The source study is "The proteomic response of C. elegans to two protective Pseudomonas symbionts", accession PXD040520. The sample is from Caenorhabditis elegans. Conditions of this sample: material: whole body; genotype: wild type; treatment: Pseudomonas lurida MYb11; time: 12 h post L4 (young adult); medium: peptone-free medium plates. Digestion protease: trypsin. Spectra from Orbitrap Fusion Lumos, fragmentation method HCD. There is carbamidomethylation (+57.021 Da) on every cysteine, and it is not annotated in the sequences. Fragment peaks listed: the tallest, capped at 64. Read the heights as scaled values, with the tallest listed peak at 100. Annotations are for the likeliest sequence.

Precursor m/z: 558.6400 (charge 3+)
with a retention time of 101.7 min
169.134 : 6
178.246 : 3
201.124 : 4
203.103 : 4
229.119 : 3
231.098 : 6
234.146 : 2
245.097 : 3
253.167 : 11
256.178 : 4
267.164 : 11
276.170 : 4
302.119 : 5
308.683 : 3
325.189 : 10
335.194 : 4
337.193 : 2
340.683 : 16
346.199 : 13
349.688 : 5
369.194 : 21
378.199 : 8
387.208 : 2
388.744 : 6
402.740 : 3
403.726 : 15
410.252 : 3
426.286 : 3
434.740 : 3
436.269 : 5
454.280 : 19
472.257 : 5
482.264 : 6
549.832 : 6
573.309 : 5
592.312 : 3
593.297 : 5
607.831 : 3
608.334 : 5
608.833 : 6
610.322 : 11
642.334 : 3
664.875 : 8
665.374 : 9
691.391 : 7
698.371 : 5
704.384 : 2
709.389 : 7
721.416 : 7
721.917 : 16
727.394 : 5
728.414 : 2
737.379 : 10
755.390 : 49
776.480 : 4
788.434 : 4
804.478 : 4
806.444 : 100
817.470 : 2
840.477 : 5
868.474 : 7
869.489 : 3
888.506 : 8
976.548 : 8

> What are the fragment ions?
ion	m/z
y2 +SK	234.15
y3 +T	335.19
y4 +F	482.26
y5 +Q	610.32
y6 +V	709.39
y7 +P	806.44
y7^2	403.73
y9 +GL	976.55
b2 +RV	256.18
b4 +PT	454.28
b5^2 +P	276.17
b6 +M(+15.99)	698.37
b6^2	349.69
b7 +G	755.39
b7^2	378.20
b8 +L	868.47
b8^2	434.74
y5-H2O	592.31
y5-NH3	593.30
y7-H2O	788.43
b4-H2O	436.27
b5-H2O^2	267.16
b6-H2O^2	340.68
b7-CH4SO	691.39
b7-H2O	737.38
b7-H2O^2	369.19
b8-CH4SO	804.48
a4	426.29
a7	727.39
a8	840.48
internal-PM(+15.99)	245.10
internal-PM(+15.99)G	302.12
internal-PVQ	325.19
internal-PVQF	472.26
internal-PVQFT	573.31

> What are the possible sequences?
RVPTPM(+15.99)GLPVQFTSK
Posterior probability: 99%
Alternative assignments: none